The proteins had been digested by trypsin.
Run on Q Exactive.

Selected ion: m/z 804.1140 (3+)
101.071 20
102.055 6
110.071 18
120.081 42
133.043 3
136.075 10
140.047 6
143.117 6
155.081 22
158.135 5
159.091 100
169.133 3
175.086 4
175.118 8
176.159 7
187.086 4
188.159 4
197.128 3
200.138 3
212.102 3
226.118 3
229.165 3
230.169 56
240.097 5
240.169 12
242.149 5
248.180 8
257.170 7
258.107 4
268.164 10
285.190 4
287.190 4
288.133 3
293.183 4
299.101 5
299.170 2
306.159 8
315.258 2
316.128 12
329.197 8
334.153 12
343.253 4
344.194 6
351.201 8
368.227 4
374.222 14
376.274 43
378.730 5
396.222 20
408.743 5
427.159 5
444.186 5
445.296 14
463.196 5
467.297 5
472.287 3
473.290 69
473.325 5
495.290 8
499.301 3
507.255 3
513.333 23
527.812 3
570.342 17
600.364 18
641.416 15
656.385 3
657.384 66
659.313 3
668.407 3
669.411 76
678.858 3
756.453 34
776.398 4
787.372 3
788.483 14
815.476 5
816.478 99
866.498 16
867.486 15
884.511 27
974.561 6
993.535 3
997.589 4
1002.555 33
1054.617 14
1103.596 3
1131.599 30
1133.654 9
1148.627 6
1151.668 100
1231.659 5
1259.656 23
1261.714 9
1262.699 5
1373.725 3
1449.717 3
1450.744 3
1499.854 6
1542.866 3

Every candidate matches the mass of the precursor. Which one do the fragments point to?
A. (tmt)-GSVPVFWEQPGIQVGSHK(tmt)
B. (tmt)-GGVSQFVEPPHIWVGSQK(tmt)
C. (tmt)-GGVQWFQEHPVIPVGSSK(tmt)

(tmt)-GSVPVFWEQPGIQVGSHK(tmt), listed as A.

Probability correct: 0.99
Marked peaks:
101.071	imm(Q)
102.055	imm(E)
110.071	imm(H)
120.081	imm(F)
155.081	int PG
159.091	imm(W)
169.133	int VP-CO
197.128	int VP
226.118	int QP
230.169	tag ion
240.097	int EQ-H2O
242.149	int IQ
257.170	y(2)++
258.107	int EQ
268.164	int PGI
287.190	b(1)
288.133	int WE-CO
299.170	int GIQ
306.159	int FW-CO
316.128	int WE
329.197	y(4)++
334.153	int FW
344.194	int PVF
374.222	b(2)
376.274	y(1)
378.730	y(5)++
396.222	int QPGI
444.186	int WEQ
445.296	a(3)
463.196	int FWE
473.290	b(3)
495.290	int PGIQV
499.301	y(7)++
513.333	y(2)
527.812	y(8)++
570.342	b(4)
600.364	y(3)
641.416	a(5)
657.384	y(4)
659.313	int PVFWE
669.411	b(5)
756.453	y(5)
787.372	int PVFWEQ
788.483	a(6)
816.478	b(6)
866.498	y(6)-H2O
867.486	y(6)-NH3
884.511	y(6)
974.561	a(7)
997.589	y(7)
1002.555	b(7)
1054.617	y(8)
1103.596	a(8)
1131.599	b(8)
1133.654	y(9)-H2O
1151.668	y(9)
1231.659	a(9)
1259.656	b(9)
1261.714	y(10)-H2O
1262.699	y(10)-NH3